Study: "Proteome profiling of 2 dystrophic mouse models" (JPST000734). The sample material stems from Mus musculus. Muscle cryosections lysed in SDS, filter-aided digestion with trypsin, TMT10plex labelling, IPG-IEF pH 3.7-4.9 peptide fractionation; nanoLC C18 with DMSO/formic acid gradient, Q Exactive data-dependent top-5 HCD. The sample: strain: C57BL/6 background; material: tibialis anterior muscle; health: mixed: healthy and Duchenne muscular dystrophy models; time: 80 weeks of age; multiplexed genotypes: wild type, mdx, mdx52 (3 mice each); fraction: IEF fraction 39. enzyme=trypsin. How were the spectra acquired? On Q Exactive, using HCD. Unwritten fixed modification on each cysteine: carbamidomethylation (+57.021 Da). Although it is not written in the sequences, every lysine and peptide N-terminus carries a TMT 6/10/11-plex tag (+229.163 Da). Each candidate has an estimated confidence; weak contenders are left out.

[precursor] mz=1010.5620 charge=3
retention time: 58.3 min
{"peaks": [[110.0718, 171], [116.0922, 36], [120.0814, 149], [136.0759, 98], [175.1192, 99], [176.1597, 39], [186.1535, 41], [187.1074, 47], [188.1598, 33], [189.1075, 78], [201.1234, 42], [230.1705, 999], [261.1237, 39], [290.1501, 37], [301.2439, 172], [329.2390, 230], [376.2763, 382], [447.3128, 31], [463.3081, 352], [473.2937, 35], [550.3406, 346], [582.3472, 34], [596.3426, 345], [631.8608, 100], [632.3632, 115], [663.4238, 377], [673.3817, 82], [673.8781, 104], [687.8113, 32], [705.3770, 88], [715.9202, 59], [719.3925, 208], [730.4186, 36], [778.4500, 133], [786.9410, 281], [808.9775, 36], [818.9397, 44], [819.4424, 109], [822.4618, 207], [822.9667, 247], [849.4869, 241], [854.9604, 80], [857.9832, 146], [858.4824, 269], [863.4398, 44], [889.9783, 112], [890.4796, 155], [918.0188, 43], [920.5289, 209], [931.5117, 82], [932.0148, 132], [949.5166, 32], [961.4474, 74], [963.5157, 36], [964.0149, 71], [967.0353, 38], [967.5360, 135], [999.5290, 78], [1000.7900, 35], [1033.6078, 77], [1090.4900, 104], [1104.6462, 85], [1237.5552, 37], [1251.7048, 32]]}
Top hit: VFQDKDAM[Oxidation]LNAAFALAADISSK
Conf.: high, 99%
Formula: C127[13C]12H224N29[15N]3O40S | Explained intensity: 61% | Bond coverage: 16 of 21 | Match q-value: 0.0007 | Protein match: Delta(3,5)-Delta(2,4)-dienoyl-CoA isomerase, mitochondrial (Ech1, O35459) | Species: Mus musculus
Interpreted peaks: F immonium at 120.0814, internal IS at 201.1234, intact tag at 230.1705, internal AAF at 290.1501, a1 at 301.2439, b1 at 329.2390, y1 at 376.2763, y2 at 463.3081, internal DK at 473.2937, y3 at 550.3406, b6(2+) at 596.3426, b7(2+) at 631.8608, b7(2+) iso1 at 632.3632, y4 at 663.4238, b8(2+) at 705.3770, b4 at 719.3925, y5 at 778.4500, b10(2+) at 818.9397, y6 at 849.4869, b12(2+) at 889.9783, b12(2+) iso1 at 890.4796, y7 at 920.5289, b13(2+) at 963.5157, b13(2+) iso1 at 964.0149, y8 at 1033.6078, y9 at 1104.6462, y10 at 1251.7048